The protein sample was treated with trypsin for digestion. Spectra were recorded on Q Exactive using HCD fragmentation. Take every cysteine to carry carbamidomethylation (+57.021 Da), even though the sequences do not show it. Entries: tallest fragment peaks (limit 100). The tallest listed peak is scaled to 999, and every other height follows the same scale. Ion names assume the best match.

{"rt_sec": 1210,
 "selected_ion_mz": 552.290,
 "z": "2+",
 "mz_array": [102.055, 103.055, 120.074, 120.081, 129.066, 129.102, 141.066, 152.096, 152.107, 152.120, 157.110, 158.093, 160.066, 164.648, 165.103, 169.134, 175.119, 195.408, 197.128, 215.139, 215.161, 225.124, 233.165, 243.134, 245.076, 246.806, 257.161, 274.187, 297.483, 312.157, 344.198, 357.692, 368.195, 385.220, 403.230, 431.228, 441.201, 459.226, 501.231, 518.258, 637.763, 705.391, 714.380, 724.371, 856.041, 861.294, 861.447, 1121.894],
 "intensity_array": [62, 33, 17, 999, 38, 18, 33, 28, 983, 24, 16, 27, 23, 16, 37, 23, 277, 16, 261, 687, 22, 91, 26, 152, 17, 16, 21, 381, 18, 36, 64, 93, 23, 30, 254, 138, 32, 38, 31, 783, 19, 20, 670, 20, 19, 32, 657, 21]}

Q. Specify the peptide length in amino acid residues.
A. 8 residues.

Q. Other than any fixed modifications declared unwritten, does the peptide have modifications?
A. Modified: yes (crotonylation on K4).

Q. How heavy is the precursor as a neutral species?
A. Computed: 1102.565 Da. Method: (m/z − 1.00728) × 2.

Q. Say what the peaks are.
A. {"a1": 102.055, "imm. F": 120.081, "y1-H2O": 157.110, "y1-NH3": 158.093, "y1": 175.119, "a2": 215.139, "b2-H2O": 225.124, "b2": 243.134, "internal DE": 245.076, "y2-NH3": 257.161, "y2": 274.187, "internal K[Crotonyl]D": 312.157, "internal FK[Crotonyl]": 344.198, "y5(2+)": 357.692, "y3-H2O": 385.220, "y3": 403.230, "y6(2+)": 431.228, "internal K[Crotonyl]DE": 441.201, "internal FK[Crotonyl]D": 459.226, "y4-NH3": 501.231, "y4": 518.258, "y5": 714.380, "y6": 861.447}

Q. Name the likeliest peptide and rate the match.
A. ELFK[Crotonyl]DEVR
Confidence in the match: 0.99

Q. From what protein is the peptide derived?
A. GMP synthase [glutamine-hydrolyzing] (guaA, P64295), residues 378 to 385.

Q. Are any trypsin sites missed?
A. No missed cleavages.

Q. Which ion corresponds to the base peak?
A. That peak, m/z 120.081, is imm. F: the immonium ion of phenylalanine.